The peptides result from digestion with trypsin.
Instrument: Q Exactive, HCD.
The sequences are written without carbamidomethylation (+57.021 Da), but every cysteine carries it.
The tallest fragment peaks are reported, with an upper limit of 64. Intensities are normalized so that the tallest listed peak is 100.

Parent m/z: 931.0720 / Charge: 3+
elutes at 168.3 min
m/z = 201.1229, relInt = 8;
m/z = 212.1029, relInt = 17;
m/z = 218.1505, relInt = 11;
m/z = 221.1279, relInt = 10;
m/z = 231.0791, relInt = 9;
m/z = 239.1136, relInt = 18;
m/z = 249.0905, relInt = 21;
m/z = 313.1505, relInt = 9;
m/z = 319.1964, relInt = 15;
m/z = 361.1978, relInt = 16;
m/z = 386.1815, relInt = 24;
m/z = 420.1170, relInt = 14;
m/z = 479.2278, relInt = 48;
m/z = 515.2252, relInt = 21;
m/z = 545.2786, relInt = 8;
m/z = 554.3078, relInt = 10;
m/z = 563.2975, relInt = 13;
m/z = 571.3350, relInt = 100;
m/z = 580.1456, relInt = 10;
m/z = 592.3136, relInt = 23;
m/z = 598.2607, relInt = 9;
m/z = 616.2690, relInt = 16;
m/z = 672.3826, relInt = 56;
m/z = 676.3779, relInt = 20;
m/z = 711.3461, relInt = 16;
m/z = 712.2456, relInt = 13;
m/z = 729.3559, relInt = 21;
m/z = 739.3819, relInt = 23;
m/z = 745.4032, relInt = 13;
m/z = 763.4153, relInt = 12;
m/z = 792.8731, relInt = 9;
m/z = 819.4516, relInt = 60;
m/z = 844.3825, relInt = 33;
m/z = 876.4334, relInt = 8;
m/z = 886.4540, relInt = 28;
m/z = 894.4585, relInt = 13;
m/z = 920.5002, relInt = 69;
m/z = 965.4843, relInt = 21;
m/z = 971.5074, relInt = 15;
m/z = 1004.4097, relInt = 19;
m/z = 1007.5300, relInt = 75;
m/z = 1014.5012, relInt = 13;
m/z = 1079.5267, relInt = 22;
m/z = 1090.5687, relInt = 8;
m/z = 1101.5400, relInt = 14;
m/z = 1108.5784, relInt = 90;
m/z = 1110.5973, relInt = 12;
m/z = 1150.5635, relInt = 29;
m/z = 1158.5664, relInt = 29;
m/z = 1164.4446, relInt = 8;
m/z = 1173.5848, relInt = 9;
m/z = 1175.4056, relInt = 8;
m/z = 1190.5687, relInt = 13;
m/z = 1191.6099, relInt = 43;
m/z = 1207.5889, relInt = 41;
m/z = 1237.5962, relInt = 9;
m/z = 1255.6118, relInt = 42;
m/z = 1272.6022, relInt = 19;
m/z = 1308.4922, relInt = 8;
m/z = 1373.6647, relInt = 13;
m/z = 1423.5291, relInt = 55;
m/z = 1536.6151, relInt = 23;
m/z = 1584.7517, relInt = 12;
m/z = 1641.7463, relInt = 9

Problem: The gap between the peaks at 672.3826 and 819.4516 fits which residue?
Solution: The separation is 147.0690, consistent with phenylalanine (F) at residue mass 147.0684.

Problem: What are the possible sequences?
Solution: TFHETLDCCGSDIM(ox)TSTFTPLWR (prob. 0.90)

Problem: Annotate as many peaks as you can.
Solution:
a2	221.1279
int(M(ox)T-H2O)	231.0791
int(M(ox)T)	249.0905
y2	361.1978
b3	386.1815
int(CGSD)	420.1170
b4	515.2252
y4-NH3	554.3078
y4	571.3350
b5-H2O	598.2607
b5	616.2690
y5	672.3826
b6-H2O	711.3461
b6	729.3559
y6	819.4516
b7	844.3825
y7	920.5002
b8	1004.4097
y8	1007.5300
y9-H2O	1090.5687
y9	1108.5784
b9	1164.4446
y10-CH4SO	1191.6099
y10-H2O	1237.5962
y10	1255.6118
b11	1308.4922
b12	1423.5291
b13	1536.6151